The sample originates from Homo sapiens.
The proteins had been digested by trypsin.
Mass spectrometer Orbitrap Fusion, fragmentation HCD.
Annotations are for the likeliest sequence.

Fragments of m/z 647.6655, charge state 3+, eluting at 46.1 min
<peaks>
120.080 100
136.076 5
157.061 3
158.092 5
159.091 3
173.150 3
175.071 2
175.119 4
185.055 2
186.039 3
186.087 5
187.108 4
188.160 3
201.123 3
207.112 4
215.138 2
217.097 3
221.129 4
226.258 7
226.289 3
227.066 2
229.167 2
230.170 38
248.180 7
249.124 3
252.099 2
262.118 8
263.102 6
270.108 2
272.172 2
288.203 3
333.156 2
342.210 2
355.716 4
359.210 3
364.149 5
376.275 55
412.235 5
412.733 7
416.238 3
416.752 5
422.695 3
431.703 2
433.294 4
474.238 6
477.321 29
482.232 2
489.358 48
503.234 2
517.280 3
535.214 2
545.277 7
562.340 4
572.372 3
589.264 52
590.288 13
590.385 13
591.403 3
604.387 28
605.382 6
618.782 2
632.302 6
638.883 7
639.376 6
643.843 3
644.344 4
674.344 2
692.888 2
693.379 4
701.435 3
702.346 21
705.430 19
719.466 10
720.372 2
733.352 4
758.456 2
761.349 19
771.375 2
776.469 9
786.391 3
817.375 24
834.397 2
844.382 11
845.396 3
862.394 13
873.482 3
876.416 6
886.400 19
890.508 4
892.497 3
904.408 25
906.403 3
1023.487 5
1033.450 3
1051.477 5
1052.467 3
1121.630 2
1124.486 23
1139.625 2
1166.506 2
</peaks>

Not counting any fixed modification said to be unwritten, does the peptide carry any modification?
Reportable modification: yes; a TMT 6/10/11-plex tag on the N-terminus, deamidation on N5 and a TMT 6/10/11-plex tag on K13.

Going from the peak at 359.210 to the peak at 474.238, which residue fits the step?
Here the gap is 115.028, a match for aspartate (D) with its residue mass of 115.027.

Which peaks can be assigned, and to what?
376.275,y1 +K[TMT6plex]
489.358,y2 +L
604.387,y3 +D
705.430,y4 +T
776.469,y5 +A
890.508,y6 +N
359.210,b1 +[TMT6plex]-E
474.238,b2 +D
589.264,b3 +D
702.346,b4 +L
817.375,b5 +N[Deamidated]
904.408,b6 +S
1051.477,b7 +F
758.456,y5-H2O
873.482,y6-NH3
886.400,b6-H2O
876.416,a6
158.092,int NA-CO
186.087,int NA
262.118,int FN
333.156,int FNA
120.080,Imm-F
230.170,intact tag

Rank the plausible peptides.
* [TMT6plex]-EDDLN[Deamidated]SFNATDLK[TMT6plex], 0.99

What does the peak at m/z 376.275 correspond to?
The annotation at m/z 376.275 is y1, which stands for the last residue (K), charge 1+.

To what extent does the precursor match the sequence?
The computed m/z is 647.6666; the error is therefore -1.7 ppm.